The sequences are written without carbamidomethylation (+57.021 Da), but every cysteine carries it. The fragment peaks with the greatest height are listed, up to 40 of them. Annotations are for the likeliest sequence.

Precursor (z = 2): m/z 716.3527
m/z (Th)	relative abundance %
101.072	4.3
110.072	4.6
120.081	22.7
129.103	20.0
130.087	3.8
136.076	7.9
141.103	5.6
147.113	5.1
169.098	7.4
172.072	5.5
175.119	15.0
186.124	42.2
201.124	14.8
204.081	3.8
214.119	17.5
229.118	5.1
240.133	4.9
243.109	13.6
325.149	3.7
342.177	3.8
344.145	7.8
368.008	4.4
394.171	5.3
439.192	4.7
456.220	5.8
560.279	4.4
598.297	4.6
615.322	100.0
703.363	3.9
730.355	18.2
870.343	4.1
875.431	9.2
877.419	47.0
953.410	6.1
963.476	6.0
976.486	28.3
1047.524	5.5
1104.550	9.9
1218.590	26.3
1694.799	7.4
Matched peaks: 175.119 is y1 | 615.322 is y6 | 730.355 is y7 | 877.419 is y8 | 976.486 is y9 | 1047.524 is y10 | 1104.550 is y11 | 1218.590 is y12 | 214.119 is b2 | 456.220 is b5 | 598.297 is y6-17 | 439.192 is b5-17 | 186.124 is a2 | 172.072 is int NG | 243.109 is int NGA | 342.177 is int VNGA | 101.072 is imm Q | 120.081 is imm F
ID: NVNGAVFDPTGQGR [0.99]
Error: +0.4 ppm
Bond coverage: 8 of 13
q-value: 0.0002
Protein: Intraflagellar transport protein IFT88, putative (Tb11.55.0006, Q386Y0)
Residues: 105-118
Protein's organism: Trypanosoma brucei
Neutral mass: 1430.691 Da
Order taken from the database: N1-V2, P9-G13

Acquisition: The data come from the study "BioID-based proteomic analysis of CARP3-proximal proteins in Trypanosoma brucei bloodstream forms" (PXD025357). The biological material was derived from Trypanosoma brucei. Enzymatic digestion was performed using trypsin. MS/MS acquired on Q Exactive. Fragments with a clear isotope pattern were recalculated as singly charged ions.